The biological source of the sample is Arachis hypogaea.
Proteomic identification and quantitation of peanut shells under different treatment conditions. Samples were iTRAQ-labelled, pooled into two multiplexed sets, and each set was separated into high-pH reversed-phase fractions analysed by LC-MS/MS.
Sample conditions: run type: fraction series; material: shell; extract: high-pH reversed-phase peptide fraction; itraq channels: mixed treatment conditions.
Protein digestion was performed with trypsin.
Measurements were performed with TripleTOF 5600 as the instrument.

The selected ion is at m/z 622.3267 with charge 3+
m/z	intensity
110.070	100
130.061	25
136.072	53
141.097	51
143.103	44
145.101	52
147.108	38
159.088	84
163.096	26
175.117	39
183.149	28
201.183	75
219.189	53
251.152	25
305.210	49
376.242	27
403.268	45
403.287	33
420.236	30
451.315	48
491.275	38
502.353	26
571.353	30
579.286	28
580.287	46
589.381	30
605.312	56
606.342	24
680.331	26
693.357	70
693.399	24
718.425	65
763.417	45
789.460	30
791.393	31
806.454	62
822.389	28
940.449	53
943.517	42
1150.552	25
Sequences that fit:
* (itraq8)-DANWMHILYQNR 0.90
Chemical formula: C76[13C]7H125N24[15N]O22S
Theoretical neutral mass: 1863.9357 Da
Backbone bonds with an ion: 9 of 11
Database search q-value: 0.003
Annotation: 175.12: y1; 580.29: y4; 693.36: y5; 806.45: y6; 943.52: y7; 420.24: b1; 491.28: b2; 605.31: b3; 791.39: b4; 110.07: imm. H; 159.09: imm. W; 305.21: whole tag